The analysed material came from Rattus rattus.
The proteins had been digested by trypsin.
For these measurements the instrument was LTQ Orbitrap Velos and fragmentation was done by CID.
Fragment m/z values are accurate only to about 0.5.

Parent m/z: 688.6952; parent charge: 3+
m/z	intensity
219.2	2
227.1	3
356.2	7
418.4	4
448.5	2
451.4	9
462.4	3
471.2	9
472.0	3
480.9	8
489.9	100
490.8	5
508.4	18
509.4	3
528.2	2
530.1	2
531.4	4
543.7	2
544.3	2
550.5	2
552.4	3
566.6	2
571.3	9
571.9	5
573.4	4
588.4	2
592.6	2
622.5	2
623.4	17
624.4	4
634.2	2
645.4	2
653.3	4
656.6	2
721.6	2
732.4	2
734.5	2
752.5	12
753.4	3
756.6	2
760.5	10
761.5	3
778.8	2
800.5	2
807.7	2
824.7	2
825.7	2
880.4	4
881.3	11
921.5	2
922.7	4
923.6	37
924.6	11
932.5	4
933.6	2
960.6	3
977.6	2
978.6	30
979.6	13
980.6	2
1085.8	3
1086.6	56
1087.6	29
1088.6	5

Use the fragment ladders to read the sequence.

For precursor m/z 688.6952 and charge 3+: neutral mass 2063.064 Da.

y ladder from the C-terminus, baseline water + proton = 19.018:
y1 451.4: +432.4 = K(+304.21)
y2 508.4: +57.0 = G
y3 623.4: +115.0 = D
y4 752.5: +129.1 = E
y5 881.3: +128.8 = E
y6 978.6: +97.3 = P
Final y -> MH+: 1085.5 = a gap (residues unknown)

Beginning at a proton (1.007), read the b ions from the N-terminus:
b1 418.4: +417.4 = L/I with the terminal +304.21
b2 531.4: +113.0 = L/I
b3 645.4: +114.0 = N
b4 760.5: +115.1 = D
b5 923.6: +163.1 = Y
b6 1086.6: +163.0 = Y

The peptide comes out as [+304.2054]-IINDYYPEEDGK[+304.2054], calculated mass 2063.067 Da. Telling L from I takes more than these masses.

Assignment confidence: confident, 99%
Peak identities: b1 = 418.4, y1 = 451.4, y6(2+) = 489.9, y2 = 508.4, y2 13C = 509.4, b2 = 531.4, y7(2+) = 571.3, y3 = 623.4, y3 13C = 624.4, b3 = 645.4, y4-H2O = 734.5, y4 = 752.5, y4 13C = 753.4, b4 = 760.5, b4 13C = 761.5, y5 = 881.3, b5 = 923.6, b5 13C = 924.6, y6-H2O = 960.6, y6 = 978.6, y6 13C = 979.6, b6 = 1086.6, b6 13C = 1087.6